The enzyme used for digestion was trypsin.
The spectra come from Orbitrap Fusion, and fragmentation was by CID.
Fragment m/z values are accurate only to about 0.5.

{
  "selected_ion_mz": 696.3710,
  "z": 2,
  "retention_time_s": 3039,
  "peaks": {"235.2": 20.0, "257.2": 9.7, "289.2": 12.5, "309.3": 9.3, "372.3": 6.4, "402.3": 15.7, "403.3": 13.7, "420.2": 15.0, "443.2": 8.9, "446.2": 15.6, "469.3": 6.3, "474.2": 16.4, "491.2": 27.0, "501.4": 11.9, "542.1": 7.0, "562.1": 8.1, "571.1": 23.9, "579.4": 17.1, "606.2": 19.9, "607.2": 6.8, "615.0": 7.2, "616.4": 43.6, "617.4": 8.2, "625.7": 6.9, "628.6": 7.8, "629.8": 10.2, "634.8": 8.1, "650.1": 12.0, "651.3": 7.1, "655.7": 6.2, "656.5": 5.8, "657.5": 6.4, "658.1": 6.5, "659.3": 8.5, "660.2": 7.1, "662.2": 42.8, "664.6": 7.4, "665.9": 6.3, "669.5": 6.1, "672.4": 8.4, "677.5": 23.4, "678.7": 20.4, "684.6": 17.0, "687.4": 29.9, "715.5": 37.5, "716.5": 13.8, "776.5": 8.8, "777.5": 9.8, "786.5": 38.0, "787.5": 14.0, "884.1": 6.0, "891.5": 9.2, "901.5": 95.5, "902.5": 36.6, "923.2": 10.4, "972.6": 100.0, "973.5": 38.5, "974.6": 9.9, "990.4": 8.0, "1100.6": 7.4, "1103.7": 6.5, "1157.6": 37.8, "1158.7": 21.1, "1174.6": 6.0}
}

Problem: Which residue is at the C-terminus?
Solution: The residue is lysine (K).

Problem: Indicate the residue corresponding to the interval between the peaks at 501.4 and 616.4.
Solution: gap=115.0; residue=aspartate (D); residue mass=115.0

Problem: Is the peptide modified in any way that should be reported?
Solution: None.

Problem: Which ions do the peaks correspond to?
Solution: 289.2 -> y3, 402.3 -> y4, 501.4 -> y5, 616.4 -> y6, 715.5 -> y7, 786.5 -> y8, 901.5 -> y9, 972.6 -> y10, 1100.6 -> y11, 1157.6 -> y12, 579.4 -> y12^2, 615.0 -> y13^2, 235.2 -> b2, 420.2 -> b4, 491.2 -> b5, 606.2 -> b6, 677.5 -> b7, 776.5 -> b8, 891.5 -> b9, 990.4 -> b10, 1103.7 -> b11, 1174.6 -> b12, 474.2 -> b5-17, 659.3 -> b7-18, 687.4 -> precursor-18^2, 607.2 -> b6 13C, 617.4 -> y6 13C, 716.5 -> y7 13C, 787.5 -> y8 13C, 902.5 -> y9 13C, 973.5 -> y10 13C, 1158.7 -> y12 13C

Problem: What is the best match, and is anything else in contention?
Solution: YAGQADAVDVLAAK (confidence 0.99)

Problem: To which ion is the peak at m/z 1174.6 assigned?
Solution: m/z 1174.6 is assigned as b12, that is, the first 12 residues (YAGQADAVDVLA), charge 1+.

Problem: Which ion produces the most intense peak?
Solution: m/z 972.6 represents y10, namely the last 10 residues (ADAVDVLAAK), charge 1+.